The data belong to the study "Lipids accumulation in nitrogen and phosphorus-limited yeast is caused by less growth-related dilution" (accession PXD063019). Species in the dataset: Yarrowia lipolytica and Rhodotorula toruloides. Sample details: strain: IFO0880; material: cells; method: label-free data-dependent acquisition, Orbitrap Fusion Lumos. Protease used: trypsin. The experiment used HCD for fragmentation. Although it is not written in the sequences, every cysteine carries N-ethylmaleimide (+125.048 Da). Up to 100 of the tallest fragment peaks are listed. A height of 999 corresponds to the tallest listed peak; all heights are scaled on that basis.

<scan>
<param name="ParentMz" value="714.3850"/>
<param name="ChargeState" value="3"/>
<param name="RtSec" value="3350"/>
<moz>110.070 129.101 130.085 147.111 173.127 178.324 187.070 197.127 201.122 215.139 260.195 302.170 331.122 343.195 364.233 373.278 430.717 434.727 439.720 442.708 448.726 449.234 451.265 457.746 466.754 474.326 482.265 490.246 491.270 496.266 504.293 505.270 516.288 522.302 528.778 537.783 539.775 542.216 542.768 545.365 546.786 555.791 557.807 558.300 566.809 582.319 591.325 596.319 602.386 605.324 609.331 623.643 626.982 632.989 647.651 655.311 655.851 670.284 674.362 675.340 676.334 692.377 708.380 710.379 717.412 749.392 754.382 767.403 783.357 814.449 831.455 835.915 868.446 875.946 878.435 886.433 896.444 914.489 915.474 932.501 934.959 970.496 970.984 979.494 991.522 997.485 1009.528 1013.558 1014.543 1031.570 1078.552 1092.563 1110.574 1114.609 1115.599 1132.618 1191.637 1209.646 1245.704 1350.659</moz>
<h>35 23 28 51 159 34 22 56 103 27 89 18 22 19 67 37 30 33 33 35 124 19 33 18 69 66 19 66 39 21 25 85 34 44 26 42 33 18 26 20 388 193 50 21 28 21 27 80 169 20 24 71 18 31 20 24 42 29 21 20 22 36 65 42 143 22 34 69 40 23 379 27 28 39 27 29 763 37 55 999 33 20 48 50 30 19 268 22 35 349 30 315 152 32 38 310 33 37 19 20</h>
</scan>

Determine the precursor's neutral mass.
2140.133 Da; that is (m/z − 1.00728) times 3.

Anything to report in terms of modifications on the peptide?
No modification to report.

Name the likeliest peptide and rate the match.
ILHSASTGEITVTNDGATILK [99%]

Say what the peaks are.
- 110.070: H immonium
- 129.101: y1-H2O
- 130.085: y1-NH3
- 147.111: y1
- 173.127: internal-TV-CO
- 187.070: internal-GE
- 197.127: internal-IT-H2O
- 201.122: internal-TV
- 215.139: internal-IT
- 260.195: y2
- 302.170: internal-TVT
- 331.122: internal-TND
- 343.195: internal-GATI
- 364.233: b3
- 373.278: y3
- 439.720: b9-H2O++
- 448.726: b9++
- 451.265: b4
- 457.746: y9-H2O++
- 466.754: y9++
- 474.326: y4
- 496.266: b10-H2O++
- 504.293: b5-H2O
- 505.270: b10++
- 516.288: y10++
- 522.302: b5
- 545.365: y5
- 546.786: b11-H2O++
- 555.791: b11++
- 557.807: y11-H2O++
- 558.300: y11-NH3++
- 566.809: y11++
- 591.325: b6-H2O
- 596.319: b12-H2O++
- 602.386: y6
- 605.324: b12++
- 609.331: b6
- 655.851: b13++
- 692.377: b7-H2O
- 708.380: prec-H2O+++
- 710.379: b7
- 717.412: y7
- 749.392: b8-H2O
- 767.403: b8
- 831.455: y8
- 868.446: a9
- 878.435: b9-H2O
- 896.444: b9
- 914.489: y9-H2O
- 915.474: y9-NH3
- 932.501: y9
- 991.522: b10-H2O
- 1009.528: b10
- 1013.558: y10-H2O
- 1031.570: y10
- 1092.563: b11-H2O
- 1110.574: b11
- 1114.609: y11-H2O
- 1115.599: y11-NH3
- 1132.618: y11
- 1191.637: b12-H2O
- 1209.646: b12
- 1245.704: y12

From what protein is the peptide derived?
CCT-beta (Rt10032_c26g6817, A0A511KQZ5, Rhodotorula toruloides), residues 74 to 94 (other genes whose proteins hold it: 3).

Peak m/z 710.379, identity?
The identity of the m/z 710.379 peak is b7: the first 7 residues (ILHSAST), charge 1+.